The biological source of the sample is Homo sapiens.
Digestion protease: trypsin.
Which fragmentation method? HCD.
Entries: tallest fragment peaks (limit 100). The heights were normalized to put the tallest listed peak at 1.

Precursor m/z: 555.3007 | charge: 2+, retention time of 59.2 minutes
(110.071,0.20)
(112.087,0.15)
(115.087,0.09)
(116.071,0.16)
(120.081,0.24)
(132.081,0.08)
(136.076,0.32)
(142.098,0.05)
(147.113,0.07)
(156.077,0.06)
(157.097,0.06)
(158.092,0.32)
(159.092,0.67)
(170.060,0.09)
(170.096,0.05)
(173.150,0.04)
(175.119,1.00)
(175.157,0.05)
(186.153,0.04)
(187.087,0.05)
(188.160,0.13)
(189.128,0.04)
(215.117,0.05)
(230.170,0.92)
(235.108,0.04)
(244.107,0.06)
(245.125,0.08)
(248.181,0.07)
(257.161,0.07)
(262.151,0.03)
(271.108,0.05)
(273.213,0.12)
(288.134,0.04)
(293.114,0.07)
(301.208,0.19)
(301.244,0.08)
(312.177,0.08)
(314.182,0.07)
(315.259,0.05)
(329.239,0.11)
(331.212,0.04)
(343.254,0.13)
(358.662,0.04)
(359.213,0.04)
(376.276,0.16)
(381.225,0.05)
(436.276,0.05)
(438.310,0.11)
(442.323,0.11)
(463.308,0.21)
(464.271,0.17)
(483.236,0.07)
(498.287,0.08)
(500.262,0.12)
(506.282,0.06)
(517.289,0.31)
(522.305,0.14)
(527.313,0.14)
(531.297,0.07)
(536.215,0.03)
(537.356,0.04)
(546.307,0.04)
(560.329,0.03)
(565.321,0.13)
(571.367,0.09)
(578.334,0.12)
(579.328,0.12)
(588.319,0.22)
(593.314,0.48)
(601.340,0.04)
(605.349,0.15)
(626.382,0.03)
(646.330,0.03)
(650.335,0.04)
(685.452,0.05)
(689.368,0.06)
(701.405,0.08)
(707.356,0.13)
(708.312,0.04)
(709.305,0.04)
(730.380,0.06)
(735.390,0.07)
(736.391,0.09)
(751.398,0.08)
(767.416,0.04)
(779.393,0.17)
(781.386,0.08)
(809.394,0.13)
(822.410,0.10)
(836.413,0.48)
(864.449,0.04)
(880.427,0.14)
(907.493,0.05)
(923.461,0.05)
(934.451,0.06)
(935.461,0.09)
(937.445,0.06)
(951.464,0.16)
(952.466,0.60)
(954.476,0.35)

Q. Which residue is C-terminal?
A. Arginine [R].

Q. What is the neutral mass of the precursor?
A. From (m/z − 1.00728) × 2 we get 1108.587 Da.

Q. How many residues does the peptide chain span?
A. Length: 7 residues.

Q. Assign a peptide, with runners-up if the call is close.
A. (+229.16)-AYEWGVR - near certain

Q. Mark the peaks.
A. 112.087: Imm-R-NH3, 136.076: Imm-Y, 158.092: y1-NH3, 159.092: Imm-W, 175.119: y1, 230.170: whole tag, 257.161: y2-NH3, 273.213: a1, 301.208: b1, 314.182: y3-NH3, 331.212: y3, 436.276: a2, 464.271: b2, 500.262: y4-NH3, 517.289: y4, 536.215: int. YEWG, 565.321: a3, 593.314: b3, 646.330: y5, 751.398: a4, 779.393: b4, 809.394: y6, 836.413: b5

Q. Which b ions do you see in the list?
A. b1, b2, b3, b4 and b5.

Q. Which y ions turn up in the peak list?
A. y1, y3, y4, y5 and y6.